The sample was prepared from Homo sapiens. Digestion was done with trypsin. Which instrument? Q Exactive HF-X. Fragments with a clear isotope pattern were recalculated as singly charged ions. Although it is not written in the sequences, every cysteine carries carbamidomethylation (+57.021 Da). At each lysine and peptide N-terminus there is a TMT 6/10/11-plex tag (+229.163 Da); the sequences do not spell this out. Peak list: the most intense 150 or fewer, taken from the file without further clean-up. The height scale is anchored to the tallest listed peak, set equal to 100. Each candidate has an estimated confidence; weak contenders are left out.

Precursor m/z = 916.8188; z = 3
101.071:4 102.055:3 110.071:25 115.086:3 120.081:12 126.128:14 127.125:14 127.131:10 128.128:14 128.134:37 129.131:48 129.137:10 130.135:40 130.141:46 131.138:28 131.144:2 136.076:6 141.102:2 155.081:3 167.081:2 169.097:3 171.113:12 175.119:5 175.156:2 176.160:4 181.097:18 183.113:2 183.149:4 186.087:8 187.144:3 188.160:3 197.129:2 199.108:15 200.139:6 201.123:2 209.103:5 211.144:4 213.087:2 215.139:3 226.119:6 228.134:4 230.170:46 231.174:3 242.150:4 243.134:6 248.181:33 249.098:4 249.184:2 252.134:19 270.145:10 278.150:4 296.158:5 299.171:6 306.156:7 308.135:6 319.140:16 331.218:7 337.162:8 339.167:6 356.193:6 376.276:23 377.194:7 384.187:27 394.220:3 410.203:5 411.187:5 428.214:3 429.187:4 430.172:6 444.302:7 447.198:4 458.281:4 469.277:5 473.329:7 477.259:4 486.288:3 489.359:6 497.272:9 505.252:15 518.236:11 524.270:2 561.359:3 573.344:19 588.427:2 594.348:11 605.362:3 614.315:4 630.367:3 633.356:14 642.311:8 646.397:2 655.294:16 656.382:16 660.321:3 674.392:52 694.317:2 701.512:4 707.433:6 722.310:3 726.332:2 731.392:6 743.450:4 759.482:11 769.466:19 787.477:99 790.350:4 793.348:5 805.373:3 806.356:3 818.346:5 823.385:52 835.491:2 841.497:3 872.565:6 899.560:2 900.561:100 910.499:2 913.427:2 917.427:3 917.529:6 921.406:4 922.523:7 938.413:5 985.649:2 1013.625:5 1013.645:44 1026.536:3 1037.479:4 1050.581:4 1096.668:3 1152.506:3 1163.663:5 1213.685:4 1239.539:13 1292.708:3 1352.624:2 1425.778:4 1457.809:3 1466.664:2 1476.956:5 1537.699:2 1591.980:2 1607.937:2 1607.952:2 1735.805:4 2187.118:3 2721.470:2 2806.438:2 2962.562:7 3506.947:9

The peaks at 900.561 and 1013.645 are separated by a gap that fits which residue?
The residue mass of leucine or isoleucine (L/I) is 113.084, which matches the gap of 113.084.

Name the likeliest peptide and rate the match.
TLETLLLPTANISDVDPAHAQHY 0.99

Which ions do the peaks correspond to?
900.561 b6 | 787.477 b5 | 674.392 b4 | 823.385 y7 | 129.131 reporter | 230.170 cleaved tag | 130.141 reporter | 1013.645 b7 | 130.135 reporter | 128.134 reporter | 131.138 reporter | 384.187 internal-PTAN | 110.071 immonium H | 252.134 internal-PTA-H2O | 769.466 b5-H2O | 573.344 b3 | 181.097 internal-PT-H2O | 655.294 y5 | 319.140 y2 | 656.382 b4-H2O | 505.252 internal-PAHAQ | 199.108 internal-PT | 126.128 reporter | 127.125 reporter | 128.128 reporter | 1239.539 y11 | 171.113 internal-PT-CO | 759.482 a5 | 518.236 y4 | 127.131 reporter | 129.137 reporter | 270.145 internal-PTA | 497.272 internal-PTANI | 337.162 internal-HAQ | 642.311 internal-PAHAQH | 186.087 internal-AN | 306.156 internal-PAH | 331.218 b1 | 377.194 internal-PAHA | 444.302 b2 | 136.076 immonium Y | 243.134 internal-LE | 299.171 internal-ANI | 430.172 y3-NH3 | 200.139 internal-NI-CO | 872.565 a6 | 938.413 y8 | 209.103 internal-AH | 1735.805 y16 | 211.144 internal-LP | 429.187 y3-H2O | 447.198 y3 | 101.071 immonium Q | 228.134 internal-NI | 183.149 internal-LP-CO | 1037.479 y9 | 215.139 internal-TL | 231.174 cleaved tag isotope | 1152.506 y10 | 187.144 internal-TL-CO | 169.097 internal-PA | 102.055 immonium E | 806.356 y7-NH3 | 197.129 internal-TL-H2O | 726.332 y6 | 1466.664 y13 | 985.649 a7 | 646.397 a4 | 1352.624 y12 | 183.113 internal-IS-H2O | 201.123 internal-IS | 213.087 internal-DP | 131.144 reporter | 1537.699 y14 | 141.102 internal-PA-CO